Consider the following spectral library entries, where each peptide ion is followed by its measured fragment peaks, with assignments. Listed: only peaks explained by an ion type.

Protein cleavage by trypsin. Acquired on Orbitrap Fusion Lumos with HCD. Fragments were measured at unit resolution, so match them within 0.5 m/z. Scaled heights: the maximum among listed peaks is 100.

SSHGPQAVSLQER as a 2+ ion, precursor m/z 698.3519
175.0; 15 = b2 or y1 | 284.2; 9 = a3 | 294.1; 14 = b3-H2O | 312.1; 27 = b3 | 369.2; 22 = b4 | 514.3; 9 = y9^2+ | 528.3; 42 = y4-NH3 | 611.5; 73 = y11^2+ or b12^2+
632.4; 23 = y5 | 633.4; 7 = y5 iso1 | 689.5; 26 = precursor-H2O^2+ | 731.5; 20 = y6 | 732.4; 8 = y6 iso1 | 802.5; 23 = y7 | 913.5; 7 = y8-NH3 | 930.5; 11 = y8
931.7; 7 = y8 iso1 | 1027.6; 69 = y9 | 1028.6; 41 = y9 iso1 | 1084.6; 100 = y10 | 1085.6; 59 = y10 iso1
Confidence in the match: 99%

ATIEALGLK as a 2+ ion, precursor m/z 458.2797
155.1; 2 = b2-H2O | 173.0; 21 = b2 | 242.1; 3 = y2-H2O | 243.1; 8 = y2-NH3 | 260.2; 6 = y2 | 268.2; 7 = b3-H2O | 317.2; 20 = y3 | 372.3; 13 = y7^2+
430.3; 12 = y4 | 431.4; 2 = y4 iso1 | 449.4; 5 = precursor-H2O^2+ | 484.3; 8 = y5-NH3 | 485.2; 2 = y5-NH3 iso1 | 501.3; 35 = y5 | 612.4; 8 = y6-H2O | 630.4; 100 = y6
631.4; 38 = y6 iso1 | 743.5; 81 = y7 | 744.5; 38 = y7 iso1 | 826.6; 3 = y8-H2O | 844.6; 10 = y8
Confidence in the match: 99%

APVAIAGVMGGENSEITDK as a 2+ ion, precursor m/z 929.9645
169.1; 20 = b2 | 240.1; 7 = a3 | 250.1; 7 = b3-H2O | 268.1; 59 = b3 | 311.3; 19 = a4 | 339.2; 82 = b4 | 363.2; 13 = y3 | 424.3; 39 = a5
452.3; 35 = b5 | 453.3; 9 = b5 iso1 | 476.3; 12 = y4 | 495.3; 9 = a6 | 523.3; 17 = b6 | 524.4; 6 = b6 iso1 | 552.4; 6 = a7 | 580.5; 18 = b7
605.4; 6 = y5 | 651.4; 8 = a8 | 679.4; 20 = b8 | 692.3; 11 = y6 | 806.5; 18 = y7 | 810.4; 6 = b9 | 992.5; 18 = y9 | 1031.5; 5 = y10-H2O
1049.5; 58 = y10 | 1050.5; 24 = y10 iso1 | 1180.6; 67 = y11 | 1181.6; 35 = y11 iso1 | 1279.7; 19 = y12 | 1280.5; 12 = y12 iso1 | 1336.7; 77 = y13 | 1337.7; 42 = y13 iso1
1407.7; 100 = y14 | 1408.7; 52 = y14 iso1 | 1520.8; 24 = y15 | 1521.8; 16 = y15 iso1 | 1591.8; 17 = y16 | 1592.8; 11 = y16 iso1 | 1690.9; 6 = y17 | 1691.9; 6 = y17 iso1
Confidence in the match: 99%

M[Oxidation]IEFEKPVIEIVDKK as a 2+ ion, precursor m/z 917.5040
233.1; 39 = a2 | 244.2; 16 = b2-NH3 | 261.1; 44 = b2 | 275.2; 27 = y2 | 390.2; 65 = b3 or y3 | 489.3; 15 = y4 | 552.5; 20 = b9^2+ | 602.4; 39 = y5
617.0; 21 = b10^2+ | 666.4; 33 = b5 | 673.4; 20 = b11^2+ | 794.5; 17 = b6 | 844.6; 13 = y7 | 908.4; 17 = precursor-H2O^2+ | 1040.7; 100 = y9 | 1041.7; 41 = y9 iso1
1168.7; 37 = y10 | 1169.8; 26 = y10 iso1 | 1232.6; 15 = b10 | 1297.8; 21 = y11 | 1445.0; 31 = y12 | 1445.9; 26 = y12 iso1 | 1573.9; 16 = y13 | 1575.0; 18 = y13 iso1
Confidence in the match: 99%

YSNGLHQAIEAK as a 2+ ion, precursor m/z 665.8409
218.2; 77 = y2 | 223.1; 21 = a2 | 329.2; 31 = y3-H2O | 507.3; 28 = a5 | 518.4; 33 = b5-NH3 | 531.3; 30 = y5 | 541.0; 70 = y10^2+ | 644.4; 18 = a6
657.1; 71 = precursor-H2O^2+ | 659.4; 28 = y6 | 672.4; 38 = b6 | 796.5; 100 = y7 | 797.5; 38 = y7 iso1 | 800.4; 32 = b7 | 871.5; 54 = b8 | 984.5; 33 = b9
985.6; 23 = b9 iso1 | 1080.7; 27 = y10 | 1113.6; 52 = b10 | 1114.5; 33 = b10 iso1
Confidence in the match: 99%